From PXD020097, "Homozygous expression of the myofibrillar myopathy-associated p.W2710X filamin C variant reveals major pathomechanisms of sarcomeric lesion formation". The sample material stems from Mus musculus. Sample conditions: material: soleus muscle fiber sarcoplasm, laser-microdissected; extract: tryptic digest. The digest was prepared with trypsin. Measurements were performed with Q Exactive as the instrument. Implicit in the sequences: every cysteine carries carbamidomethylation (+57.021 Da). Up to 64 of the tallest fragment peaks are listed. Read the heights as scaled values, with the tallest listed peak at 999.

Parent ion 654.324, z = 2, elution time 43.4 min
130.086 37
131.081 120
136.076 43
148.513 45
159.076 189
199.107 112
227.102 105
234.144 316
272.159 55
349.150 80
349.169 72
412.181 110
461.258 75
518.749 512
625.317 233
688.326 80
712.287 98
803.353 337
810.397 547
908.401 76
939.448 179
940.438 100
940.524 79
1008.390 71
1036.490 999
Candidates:
  SAIPEGQYIDSK, probability 99%
Calculated monoisotopic mass: 1306.6405 Da
Share of listed intensity explained: 77%
Cleavages seen: 6 of 11
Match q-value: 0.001
Organism: Mus musculus
Precursor neutral mass: 1306.633 Da
Specificity: one end was not made by the enzyme
Peaks accounted for:
130.086 37 y1-NH3
131.081 120 a2
136.076 43 imm(Y)
148.513 45 unassigned
159.076 189 b2
199.107 112 internal PE-CO
227.102 105 internal PE
234.144 316 y2
272.159 55 b3
349.150 80 internal GQY
349.169 72 y3
412.181 110 internal PEGQ
461.258 75 unassigned
518.749 512 y9^2
625.317 233 y5
688.326 80 internal PEGQYI
712.287 98 unassigned
803.353 337 unassigned
810.397 547 y7
908.401 76 unassigned
939.448 179 unassigned
940.438 100 unassigned
940.524 79 unassigned
1008.390 71 unassigned
1036.490 999 y9